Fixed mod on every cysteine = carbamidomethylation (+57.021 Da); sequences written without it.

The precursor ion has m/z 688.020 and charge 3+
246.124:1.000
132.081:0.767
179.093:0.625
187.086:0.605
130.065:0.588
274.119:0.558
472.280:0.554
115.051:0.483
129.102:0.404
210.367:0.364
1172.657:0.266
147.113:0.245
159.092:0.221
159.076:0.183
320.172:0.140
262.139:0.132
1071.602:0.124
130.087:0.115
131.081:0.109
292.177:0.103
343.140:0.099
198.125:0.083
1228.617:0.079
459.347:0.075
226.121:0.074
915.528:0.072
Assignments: [(246.124, "a(2)"), (274.119, "b(2)"), (472.280, "y(4)"), (129.102, "y(1)-H2O"), (1172.657, "y(11)"), (147.113, "y(1)"), (159.092, "immonium W"), (159.076, "int(SA)"), (262.139, "y(2)"), (1071.602, "y(10)"), (130.087, "y(1)-NH3"), (131.081, "int(SA-CO)"), (343.140, "b(3)-H2O"), (915.528, "y(8)")]
Peptide call: SWSASGTNVTGVSDKLPLDK
Estimated probability: 0.90
Mods: none; Chemical formula: C89H144N24O32; Calculated mass: 2061.0378 Da; Explained intensity: 51%; Cleavages seen: 7 of 19; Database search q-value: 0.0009; Source protein: ABC transporter substrate-binding protein (H16_A1399, Q0KBT6); Position in protein: 131-150; Protein's organism: Cupriavidus necator

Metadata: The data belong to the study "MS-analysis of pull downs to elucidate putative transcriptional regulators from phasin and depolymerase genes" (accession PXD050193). Sample source (organism): Cupriavidus necator H16. Recorded for this sample: strain: Re2058/pCB113 (derived from H16); material: promoter pull-down eluate from crude protein extract; medium: mineral salts medium with canola oil and urea; treatment: promoter DNA pull-down. Proteins were subjected to digestion with trypsin. Instrument of acquisition: Q Exactive HF. Note that fragments of known charge are reported as if singly charged.